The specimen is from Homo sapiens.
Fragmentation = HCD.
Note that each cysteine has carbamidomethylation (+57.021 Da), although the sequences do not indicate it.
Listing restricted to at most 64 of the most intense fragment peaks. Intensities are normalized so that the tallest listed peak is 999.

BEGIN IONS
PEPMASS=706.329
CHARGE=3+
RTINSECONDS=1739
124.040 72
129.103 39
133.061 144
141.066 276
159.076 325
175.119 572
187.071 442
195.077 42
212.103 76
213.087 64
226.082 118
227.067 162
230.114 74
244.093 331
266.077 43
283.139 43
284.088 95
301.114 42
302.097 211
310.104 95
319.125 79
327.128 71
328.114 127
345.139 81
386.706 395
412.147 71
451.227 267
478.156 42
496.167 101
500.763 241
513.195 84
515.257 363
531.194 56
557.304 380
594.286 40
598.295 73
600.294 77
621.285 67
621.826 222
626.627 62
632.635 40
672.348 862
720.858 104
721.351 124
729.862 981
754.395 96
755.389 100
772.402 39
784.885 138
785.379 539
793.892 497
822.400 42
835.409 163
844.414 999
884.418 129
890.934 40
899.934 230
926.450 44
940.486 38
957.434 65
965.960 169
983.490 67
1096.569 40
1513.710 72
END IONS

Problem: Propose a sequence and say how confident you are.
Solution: GEDQTQDTELVETRPAGDR (0.99)

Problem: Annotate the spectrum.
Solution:
- 844.414: y15++
- 729.862: y13++
- 672.348: y12++
- 175.119: y1
- 785.379: y14-NH3++
- 793.892: y14++
- 187.071: b2
- 386.706: y7++
- 557.304: y10++
- 515.257: y5
- 244.093: int. DQ
- 159.076: a2
- 451.227: y8++
- 500.763: y9++
- 899.934: y16-NH3++
- 621.826: y11++
- 302.097: b3
- 965.960: y17++
- 835.409: y15-H2O++
- 784.885: y14-H2O++
- 884.418: y8-NH3
- 721.351: y13-NH3++
- 720.858: y13-H2O++
- 754.395: y7-H2O
- 284.088: b3-H2O
- 513.195: b5-H2O
- 345.139: int. DQT
- 212.103: int. QT-H2O
- 230.114: int. QT
- 412.147: b4-H2O
- 327.128: int. DQT-H2O
- 983.490: y9-NH3
- 957.434: y17-NH3++
- 1096.569: y10-NH3
- 772.402: y7

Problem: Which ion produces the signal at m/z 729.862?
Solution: The ion y13++ gives the peak at m/z 729.862; it corresponds to the last 13 residues (DTELVETRPAGDR), charge 2+.

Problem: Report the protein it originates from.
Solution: HLA class I histocompatibility antigen, B alpha chain (HLA-B, P01889), residues 245 to 263.

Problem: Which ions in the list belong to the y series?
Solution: y1, y5, y7, y8, y9, y10, y11, y12, y13, y14, y15 and y17.